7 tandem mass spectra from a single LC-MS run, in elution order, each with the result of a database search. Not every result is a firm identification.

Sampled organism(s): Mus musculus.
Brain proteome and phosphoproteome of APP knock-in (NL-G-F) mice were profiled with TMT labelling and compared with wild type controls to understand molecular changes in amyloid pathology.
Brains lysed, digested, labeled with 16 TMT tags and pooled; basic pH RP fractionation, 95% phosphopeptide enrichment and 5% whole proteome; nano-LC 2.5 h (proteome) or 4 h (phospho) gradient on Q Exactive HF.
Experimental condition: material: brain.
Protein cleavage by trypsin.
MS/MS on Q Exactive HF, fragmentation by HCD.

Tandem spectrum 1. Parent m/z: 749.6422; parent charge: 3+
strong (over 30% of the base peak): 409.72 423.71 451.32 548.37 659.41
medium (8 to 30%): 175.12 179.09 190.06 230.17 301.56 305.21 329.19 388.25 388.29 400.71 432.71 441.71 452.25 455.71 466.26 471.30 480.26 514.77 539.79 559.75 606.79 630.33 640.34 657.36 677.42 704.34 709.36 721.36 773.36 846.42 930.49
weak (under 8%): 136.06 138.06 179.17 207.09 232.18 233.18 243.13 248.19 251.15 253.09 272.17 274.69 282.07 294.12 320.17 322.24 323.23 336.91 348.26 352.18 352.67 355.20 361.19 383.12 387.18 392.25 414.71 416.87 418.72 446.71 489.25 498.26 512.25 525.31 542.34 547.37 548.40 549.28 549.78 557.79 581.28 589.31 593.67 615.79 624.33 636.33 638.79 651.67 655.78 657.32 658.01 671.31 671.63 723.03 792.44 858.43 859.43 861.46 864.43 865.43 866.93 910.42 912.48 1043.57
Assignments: 274.69 = y2++, 305.21 = intact tag, 352.67 = b3++, 387.18 = b4-H3PO4++, 451.32 = y1, 452.25 = b1, 455.71 = b5-H3PO4++, 512.25 = b6-H3PO4++, 525.31 = b2-CH4SO, 548.37 = y2, 589.31 = b2, 640.34 = b3-CH4SO, 659.41 = y3-H2O, 677.42 = y3, 704.34 = b3, 773.36 = b4-H3PO4, 792.44 = y4, 861.46 = y5-H3PO4, 910.42 = b5-H3PO4
Peptide: [TMTpro]-M[Oxidation]HDS[Phospho]HLS[Phospho]S[Phospho]DEPK[TMTpro]
Posterior probability: 0.98
Also possible: nothing close

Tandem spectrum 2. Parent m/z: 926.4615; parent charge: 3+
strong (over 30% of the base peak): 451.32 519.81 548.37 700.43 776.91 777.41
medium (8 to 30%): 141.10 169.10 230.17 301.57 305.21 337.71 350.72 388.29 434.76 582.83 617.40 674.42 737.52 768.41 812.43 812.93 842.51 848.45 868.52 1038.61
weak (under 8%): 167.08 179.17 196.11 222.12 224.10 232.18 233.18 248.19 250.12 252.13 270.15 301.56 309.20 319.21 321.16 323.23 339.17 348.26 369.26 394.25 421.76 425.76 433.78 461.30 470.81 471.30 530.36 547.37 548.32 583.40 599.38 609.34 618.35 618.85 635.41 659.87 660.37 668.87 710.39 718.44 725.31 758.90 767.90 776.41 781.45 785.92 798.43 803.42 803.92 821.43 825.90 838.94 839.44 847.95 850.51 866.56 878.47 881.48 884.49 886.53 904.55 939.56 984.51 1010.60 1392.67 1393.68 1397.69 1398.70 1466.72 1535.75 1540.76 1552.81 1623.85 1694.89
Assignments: 252.13 = internal PAT-H2O, 270.15 = internal PAT, 305.21 = intact tag, 309.20 = y3-H3PO4++, 369.26 = b1++, 433.78 = b2++, 451.32 = y1, 519.81 = b4++, 530.36 = y2-H2O, 548.32 = b5++, 548.37 = y2, 582.83 = b6-H3PO4++, 617.40 = y3-H3PO4, 618.35 = b7-H3PO4++, 618.85 = b7-H3PO4++ iso1, 668.87 = b8-H3PO4++, 718.44 = y4-H3PO4, 737.52 = b1, 776.91 = b10-H3PO4++, 777.41 = b10-H3PO4++ iso1, 812.43 = b11-H3PO4++, 812.93 = b11-H3PO4++ iso1, 825.90 = b10++, 847.95 = b12-H3PO4++, 848.45 = b12-H3PO4++ iso1, 866.56 = b2, 886.53 = y6-H3PO4, 984.51 = y6, 1038.61 = b4, 1535.75 = b9, 1552.81 = b10-H3PO4, 1623.85 = b11-H3PO4, 1694.89 = b12-H3PO4
Peptide: [TMTpro]-K[TMTpro]EGDGS[Phospho]ATTDAAPATS[Phospho]PK[TMTpro] via the M+1 peak
Posterior probability: 0.90
Also possible: [TMTpro]-K[TMTpro]EGDGS[Phospho]ATTDAAPAT[Phospho]SPK[TMTpro] via the M+1 peak, probability 0.10

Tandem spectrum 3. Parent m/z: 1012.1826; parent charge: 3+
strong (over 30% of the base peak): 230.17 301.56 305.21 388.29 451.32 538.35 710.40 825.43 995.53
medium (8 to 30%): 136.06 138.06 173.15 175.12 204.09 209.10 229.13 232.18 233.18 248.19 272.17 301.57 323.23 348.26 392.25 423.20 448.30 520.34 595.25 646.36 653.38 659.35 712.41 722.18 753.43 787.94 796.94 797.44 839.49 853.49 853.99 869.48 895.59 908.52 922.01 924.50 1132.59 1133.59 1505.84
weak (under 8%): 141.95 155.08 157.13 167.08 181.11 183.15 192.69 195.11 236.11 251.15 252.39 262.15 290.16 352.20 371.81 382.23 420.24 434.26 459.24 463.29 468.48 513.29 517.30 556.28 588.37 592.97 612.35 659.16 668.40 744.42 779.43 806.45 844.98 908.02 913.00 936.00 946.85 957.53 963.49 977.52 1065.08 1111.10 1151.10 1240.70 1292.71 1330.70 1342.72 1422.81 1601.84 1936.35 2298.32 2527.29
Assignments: 305.21 = intact tag, 392.25 = b1, 423.20 = internal HAVD, 448.30 = b3++, 451.32 = y1, 463.29 = b2, 520.34 = y2-H2O, 538.35 = y2, 653.38 = y3, 710.40 = y4, 825.43 = y5, 895.59 = b3, 924.50 = y6, 977.52 = y7-H2O, 995.53 = y7, 1132.59 = y8, 1133.59 = y8 iso1, 1240.70 = b6, 1422.81 = b8-H3PO4
Peptide: [TMTpro]-SAK[TMTpro]SEES[Phospho]LTS[Phospho]LHAVDGDSK[TMTpro] via the M+1 peak
Posterior probability: 0.40
Also possible: [TMTpro]-SAK[TMTpro]SEES[Phospho]LT[Phospho]SLHAVDGDSK[TMTpro] via the M+1 peak, probability 0.25; [TMTpro]-SAK[TMTpro]SEESLT[Phospho]S[Phospho]LHAVDGDSK[TMTpro] via the M+1 peak, probability 0.20

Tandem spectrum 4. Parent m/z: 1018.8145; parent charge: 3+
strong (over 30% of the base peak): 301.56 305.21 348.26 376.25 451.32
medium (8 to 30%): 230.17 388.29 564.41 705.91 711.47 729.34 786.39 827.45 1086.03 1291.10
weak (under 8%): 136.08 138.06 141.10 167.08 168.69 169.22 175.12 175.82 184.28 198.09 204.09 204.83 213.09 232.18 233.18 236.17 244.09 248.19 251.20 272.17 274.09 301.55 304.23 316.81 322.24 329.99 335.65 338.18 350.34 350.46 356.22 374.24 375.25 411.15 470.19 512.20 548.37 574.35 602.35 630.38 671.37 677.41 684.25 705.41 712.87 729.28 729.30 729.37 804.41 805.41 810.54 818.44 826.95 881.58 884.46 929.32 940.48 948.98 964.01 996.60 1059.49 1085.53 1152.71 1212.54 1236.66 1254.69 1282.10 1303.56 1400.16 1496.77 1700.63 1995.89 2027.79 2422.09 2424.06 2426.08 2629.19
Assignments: 244.09 = internal DQ, 305.21 = intact tag, 348.26 = a1, 376.25 = b1, 451.32 = y1, 564.41 = y2, 574.35 = a3, 602.35 = b3, 671.37 = b4-H3PO4, 705.41 = y9++, 705.91 = y9++ iso1, 711.47 = y3, 786.39 = b5-H3PO4, 810.54 = y4, 818.44 = y11-NH3++, 826.95 = y11++, 827.45 = y11++ iso1, 881.58 = y5, 884.46 = y12++, 940.48 = y13-NH3++, 948.98 = y13++, 996.60 = y6, 1059.49 = b8-H3PO4, 1085.53 = y16++, 1086.03 = y16++ iso1, 1152.71 = y7, 1303.56 = b10-H3PO4
Peptide: [TMTpro]-APES[Phospho]DTGDEDQDQERDAVFLK[TMTpro] via the M+1 peak
Posterior probability: 0.70
Also possible: [TMTpro]-APESDT[Phospho]GDEDQDQERDAVFLK[TMTpro] via the M+1 peak, probability 0.25

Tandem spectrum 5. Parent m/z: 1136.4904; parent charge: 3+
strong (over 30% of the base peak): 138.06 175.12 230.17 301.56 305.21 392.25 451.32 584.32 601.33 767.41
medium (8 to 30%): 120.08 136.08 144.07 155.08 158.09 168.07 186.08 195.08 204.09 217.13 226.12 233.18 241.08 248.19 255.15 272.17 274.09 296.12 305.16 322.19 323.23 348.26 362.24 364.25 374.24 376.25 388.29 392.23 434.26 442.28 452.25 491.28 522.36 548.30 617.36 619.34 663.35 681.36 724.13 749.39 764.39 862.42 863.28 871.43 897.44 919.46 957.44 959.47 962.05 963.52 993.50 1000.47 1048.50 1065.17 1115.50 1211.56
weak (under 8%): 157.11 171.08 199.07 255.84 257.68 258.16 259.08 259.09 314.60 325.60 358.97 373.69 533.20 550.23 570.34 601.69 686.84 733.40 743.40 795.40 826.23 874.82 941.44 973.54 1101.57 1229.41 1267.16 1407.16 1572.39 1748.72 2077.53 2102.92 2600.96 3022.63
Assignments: 120.08 = imm. F, 136.08 = imm. Y, 157.11 = y1-H2O, 158.09 = y1-NH3, 175.12 = y1, 305.16 = y2-NH3, 305.21 = intact tag, 322.19 = y2, 364.25 = a1, 392.25 = b1, 584.32 = y4, 617.36 = b3, 743.40 = b5-H3PO4, 871.43 = y7, 959.47 = b7-H3PO4, 1000.47 = y8, 1115.50 = y9
Peptide: [TMTpro]-SPQGS[Phospho]SES[Phospho]TSSDK[TMTpro]EDDEATDYVFR via the M+2 peak
Posterior probability: 0.20
Also possible: [TMTpro]-SPQGS[Phospho]SESTSS[Phospho]DK[TMTpro]EDDEATDYVFR via the M+2 peak, probability 0.10; [TMTpro]-SPQGS[Phospho]SEST[Phospho]SSDK[TMTpro]EDDEATDYVFR via the M+2 peak, probability 0.10; [TMTpro]-SPQGS[Phospho]SESTS[Phospho]SDK[TMTpro]EDDEATDYVFR via the M+2 peak, probability 0.10

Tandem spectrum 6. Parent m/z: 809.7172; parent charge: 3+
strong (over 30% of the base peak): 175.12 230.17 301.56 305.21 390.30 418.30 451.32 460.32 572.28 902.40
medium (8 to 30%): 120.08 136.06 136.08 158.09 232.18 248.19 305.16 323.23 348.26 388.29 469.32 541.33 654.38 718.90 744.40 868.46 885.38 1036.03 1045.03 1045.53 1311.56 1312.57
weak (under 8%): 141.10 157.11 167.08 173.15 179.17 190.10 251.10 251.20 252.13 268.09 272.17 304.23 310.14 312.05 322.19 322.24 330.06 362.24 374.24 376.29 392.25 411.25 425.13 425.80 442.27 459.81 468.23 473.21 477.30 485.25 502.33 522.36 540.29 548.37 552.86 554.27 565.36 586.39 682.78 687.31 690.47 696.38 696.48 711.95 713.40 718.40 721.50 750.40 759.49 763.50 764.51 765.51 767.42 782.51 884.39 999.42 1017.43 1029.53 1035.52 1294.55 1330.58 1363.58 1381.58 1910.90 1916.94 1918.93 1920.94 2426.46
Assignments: 120.08 = imm. F, 136.08 = imm. Y, 157.11 = y1-H2O, 158.09 = y1-NH3, 175.12 = y1, 305.16 = y2-NH3, 305.21 = intact tag, 322.19 = y2, 390.30 = a1, 418.30 = b1, 425.80 = b2++, 460.32 = b3-H3PO4++, 468.23 = y3-NH3, 485.25 = y3, 554.27 = y4-H2O, 572.28 = y4, 687.31 = y5, 884.39 = y7-H2O, 885.38 = y7-NH3, 902.40 = y7, 999.42 = y8-H2O, 1017.43 = y8, 1311.56 = y11-H3PO4, 1312.57 = y11-H3PO4 iso1
Peptide: [TMTpro]-LK[TMTpro]S[Phospho]PS[Phospho]QDNTDSYFR via the M+1 peak
Posterior probability: 0.99
Also possible: nothing close

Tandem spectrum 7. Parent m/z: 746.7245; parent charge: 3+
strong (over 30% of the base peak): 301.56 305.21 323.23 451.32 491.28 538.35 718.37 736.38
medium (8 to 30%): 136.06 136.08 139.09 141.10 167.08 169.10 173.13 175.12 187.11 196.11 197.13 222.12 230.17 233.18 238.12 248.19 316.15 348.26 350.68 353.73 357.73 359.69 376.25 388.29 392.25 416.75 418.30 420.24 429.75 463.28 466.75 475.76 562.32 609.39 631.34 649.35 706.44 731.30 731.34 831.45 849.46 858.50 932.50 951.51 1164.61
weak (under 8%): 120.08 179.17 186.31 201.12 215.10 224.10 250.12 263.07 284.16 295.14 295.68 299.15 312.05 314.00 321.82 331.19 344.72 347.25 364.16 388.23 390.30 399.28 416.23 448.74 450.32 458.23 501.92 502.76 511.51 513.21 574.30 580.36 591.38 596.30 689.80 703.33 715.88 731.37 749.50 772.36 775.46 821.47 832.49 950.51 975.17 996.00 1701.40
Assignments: 305.21 = intact tag, 316.15 = internal TVD, 344.72 = y4-H2O++, 348.26 = a1, 353.73 = y4++, 376.25 = b1, 388.23 = y5-H3PO4++, 451.32 = y1, 463.28 = a2, 491.28 = b2, 538.35 = y2, 562.32 = b3, 591.38 = y3-H2O, 609.39 = y3, 631.34 = b4-H2O, 649.35 = b4, 706.44 = y4, 718.37 = b5-H2O, 736.38 = b5, 775.46 = y5-H3PO4, 821.47 = a6, 831.45 = b6-H2O, 849.46 = b6, 932.50 = b7-H2O, 950.51 = b7, 951.51 = b7 iso1, 1164.61 = b9
Peptide: [TMTpro]-ADASSLTVDVTS[Phospho]PASK[TMTpro] via the M+1 peak
Posterior probability: 0.98
Also possible: nothing close